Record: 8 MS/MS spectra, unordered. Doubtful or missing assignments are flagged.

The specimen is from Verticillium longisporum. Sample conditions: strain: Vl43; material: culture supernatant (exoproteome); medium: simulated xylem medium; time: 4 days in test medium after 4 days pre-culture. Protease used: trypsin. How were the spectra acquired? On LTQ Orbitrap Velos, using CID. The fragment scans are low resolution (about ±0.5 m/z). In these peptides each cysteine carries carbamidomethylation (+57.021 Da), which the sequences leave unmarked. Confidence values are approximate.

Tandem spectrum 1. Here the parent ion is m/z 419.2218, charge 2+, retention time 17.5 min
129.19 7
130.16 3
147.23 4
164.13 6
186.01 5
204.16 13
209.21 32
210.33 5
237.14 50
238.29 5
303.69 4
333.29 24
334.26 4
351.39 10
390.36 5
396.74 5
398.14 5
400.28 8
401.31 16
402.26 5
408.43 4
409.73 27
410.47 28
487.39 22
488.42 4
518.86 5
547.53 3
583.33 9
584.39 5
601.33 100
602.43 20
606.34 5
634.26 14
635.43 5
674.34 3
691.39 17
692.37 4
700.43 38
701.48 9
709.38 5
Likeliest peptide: HVNPWGK
Posterior probability: 0.99
Modifications: none
Share of listed intensity explained: 76%
Observed mass: 836.429 Da
Peak annotations: 147.23 = y1, 204.16 = y2, 390.36 = y3, 487.39 = y4, 601.33 = y5, 700.43 = y6, 237.14 = b2, 634.26 = b5, 691.39 = b6, 129.19 = y1-H2O, 583.33 = y5-H2O, 333.29 = b3-H2O, 674.34 = b6-NH3, 209.21 = a2, 606.34 = a5, 410.47 = precursor-H2O^2, 488.42 = y4 13C, 602.43 = y5 13C, 635.43 = b5 13C, 692.37 = b6 13C, 701.48 = y6 13C

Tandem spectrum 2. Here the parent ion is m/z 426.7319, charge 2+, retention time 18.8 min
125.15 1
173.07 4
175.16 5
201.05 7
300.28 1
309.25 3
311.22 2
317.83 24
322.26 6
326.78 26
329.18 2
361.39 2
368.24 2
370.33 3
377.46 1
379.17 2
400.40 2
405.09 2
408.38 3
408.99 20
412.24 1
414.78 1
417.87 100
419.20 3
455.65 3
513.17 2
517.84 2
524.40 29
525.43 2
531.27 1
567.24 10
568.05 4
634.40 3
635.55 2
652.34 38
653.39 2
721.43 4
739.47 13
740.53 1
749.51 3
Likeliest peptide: LSQTTFR
Posterior probability: 0.99
Modifications: none
Share of listed intensity explained: 78%
Observed mass: 851.449 Da
Peak annotations: 175.16 = y1, 322.26 = y2, 524.40 = y4, 652.34 = y5, 326.78 = y5^2, 739.47 = y6, 370.33 = y6^2, 201.05 = b2, 634.40 = y5-H2O, 317.83 = y5-H2O^2, 721.43 = y6-H2O, 173.07 = a2, 417.87 = precursor-H2O^2, 525.43 = y4 13C, 653.39 = y5 13C, 740.53 = y6 13C

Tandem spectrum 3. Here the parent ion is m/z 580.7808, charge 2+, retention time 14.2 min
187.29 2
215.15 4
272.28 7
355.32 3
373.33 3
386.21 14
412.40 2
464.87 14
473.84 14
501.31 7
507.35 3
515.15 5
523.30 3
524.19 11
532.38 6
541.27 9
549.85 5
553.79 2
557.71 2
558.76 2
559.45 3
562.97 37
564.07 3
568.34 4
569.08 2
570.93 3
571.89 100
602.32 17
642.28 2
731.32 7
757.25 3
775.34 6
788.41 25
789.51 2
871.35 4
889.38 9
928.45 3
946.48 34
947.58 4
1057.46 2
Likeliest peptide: LTGTGETDNPR
Posterior probability: 0.99
Modifications: none
Share of listed intensity explained: 75%
Observed mass: 1159.547 Da
Peak annotations: 386.21 = y3, 501.31 = y4, 602.32 = y5, 731.32 = y6, 788.41 = y7, 946.48 = y9, 473.84 = y9^2, 524.19 = y10^2, 215.15 = b2, 373.33 = b4, 775.34 = b8, 928.45 = y9-H2O, 464.87 = y9-H2O^2, 355.32 = b4-H2O, 541.27 = b6-H2O, 642.28 = b7-H2O, 187.29 = a2, 889.38 = y8 or b9, 571.89 = precursor-H2O^2, 789.51 = y7 13C, 947.58 = y9 13C

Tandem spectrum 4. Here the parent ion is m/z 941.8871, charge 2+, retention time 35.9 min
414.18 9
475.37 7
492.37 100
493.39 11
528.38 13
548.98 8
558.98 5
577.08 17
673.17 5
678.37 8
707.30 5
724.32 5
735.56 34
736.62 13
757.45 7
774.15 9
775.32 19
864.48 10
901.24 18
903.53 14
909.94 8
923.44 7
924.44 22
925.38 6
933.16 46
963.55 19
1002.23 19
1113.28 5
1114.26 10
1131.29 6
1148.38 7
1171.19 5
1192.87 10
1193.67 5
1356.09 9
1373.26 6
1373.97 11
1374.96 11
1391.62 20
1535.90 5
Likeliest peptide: QGGDM[Oxidation]ADNDVEGWPGYR
Posterior probability: 0.90
Modifications: oxidation on M5
Share of listed intensity explained: 50%
Observed mass: 1881.760 Da
Peak annotations: 492.37 = y4, 678.37 = y5, 735.56 = y6, 864.48 = y7, 963.55 = y8, 1148.38 = b11, 1391.62 = b13, 475.37 = y4-NH3, 933.16 = precursor-H2O^2, 493.39 = y4 13C, 736.62 = y6 13C

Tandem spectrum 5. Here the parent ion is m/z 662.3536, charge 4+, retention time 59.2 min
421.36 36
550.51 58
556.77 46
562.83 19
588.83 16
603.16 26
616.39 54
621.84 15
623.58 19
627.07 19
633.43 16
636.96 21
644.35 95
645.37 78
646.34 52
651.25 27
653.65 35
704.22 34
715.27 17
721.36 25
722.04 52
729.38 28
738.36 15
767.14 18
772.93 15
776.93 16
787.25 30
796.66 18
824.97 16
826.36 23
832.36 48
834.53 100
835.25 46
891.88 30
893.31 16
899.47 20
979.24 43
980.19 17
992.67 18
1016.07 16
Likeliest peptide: GVLVGGGEYFPGAAVQTDAQILNTIR
Posterior probability: 0.60
Observed mass: 2645.385 Da
Peak annotations: 616.39 = y5, 729.38 = y6, 636.96 = y11^2, 722.04 = y13^2, 834.53 = y16^2, 832.36 = b9, 979.24 = b10, 603.16 = b13^2, 1016.07 = b21^2, 651.25 = b8-H2O, 980.19 = b10 13C

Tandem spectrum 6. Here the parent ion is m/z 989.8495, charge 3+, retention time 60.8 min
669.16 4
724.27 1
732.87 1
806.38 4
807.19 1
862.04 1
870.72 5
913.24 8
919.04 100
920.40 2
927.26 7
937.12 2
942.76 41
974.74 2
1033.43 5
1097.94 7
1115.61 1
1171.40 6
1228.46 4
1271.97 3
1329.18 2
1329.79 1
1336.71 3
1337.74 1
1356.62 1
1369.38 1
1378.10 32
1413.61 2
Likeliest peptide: AAAPDSNFEVLLQFQPVTQSIVNHSVR
Posterior probability: 0.90
Modifications: none
Share of listed intensity explained: 89%
Observed mass: 2966.527 Da
Peak annotations: 1336.71 = y12, 669.16 = y12^2, 870.72 = y15^2, 927.26 = y16^2, 1033.43 = y18^2, 1097.94 = y19^2, 1171.40 = y20^2, 1271.97 = y22^2, 1378.10 = y24^2, 919.04 = y24^3, 942.76 = y25^3, 913.24 = y24-H2O^3 or y24-NH3^3, 1337.74 = y12 13C

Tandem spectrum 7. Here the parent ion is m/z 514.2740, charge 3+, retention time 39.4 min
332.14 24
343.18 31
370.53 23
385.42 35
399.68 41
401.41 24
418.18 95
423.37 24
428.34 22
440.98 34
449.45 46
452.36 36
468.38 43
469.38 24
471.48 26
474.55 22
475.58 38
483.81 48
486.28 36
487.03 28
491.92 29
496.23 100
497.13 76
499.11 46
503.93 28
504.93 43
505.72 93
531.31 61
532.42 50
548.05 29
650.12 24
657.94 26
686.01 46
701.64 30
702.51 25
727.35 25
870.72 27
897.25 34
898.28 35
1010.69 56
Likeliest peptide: GLAGGEQNLGILDQR
Posterior probability: 0.65
Other possibilities: GIAGGEQNLGILDQR (prob. 0.30)
I/L variants: identical fragment masses.
Observed mass: 1539.800 Da
Peak annotations, assuming the first: 418.18 = y3, 531.31 = y4, 701.64 = y6, 650.12 = y12^2, 686.01 = y13^2, 727.35 = b8, 449.45 = b10^2, 1010.69 = b11, 505.72 = b11^2

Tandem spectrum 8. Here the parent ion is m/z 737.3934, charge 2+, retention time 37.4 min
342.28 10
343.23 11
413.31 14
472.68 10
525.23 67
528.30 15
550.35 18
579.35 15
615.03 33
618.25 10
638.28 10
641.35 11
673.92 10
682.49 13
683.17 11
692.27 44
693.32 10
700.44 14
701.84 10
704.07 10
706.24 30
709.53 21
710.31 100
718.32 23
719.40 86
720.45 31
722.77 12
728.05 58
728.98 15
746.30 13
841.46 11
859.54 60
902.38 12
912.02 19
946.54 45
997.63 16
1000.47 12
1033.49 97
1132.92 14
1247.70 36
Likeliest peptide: ILDVSSLPQDTTGK
Posterior probability: 0.90
Modifications: none
Share of listed intensity explained: 48%
Observed mass: 1472.772 Da
Peak annotations: 746.30 = y7, 859.54 = y8, 946.54 = y9, 1033.49 = y10, 1247.70 = y12, 342.28 = b3, 528.30 = b5, 615.03 = b6, 841.46 = y8-H2O, 710.31 = b7-H2O, 413.31 = a4, 700.44 = a7, 728.05 = precursor-H2O^2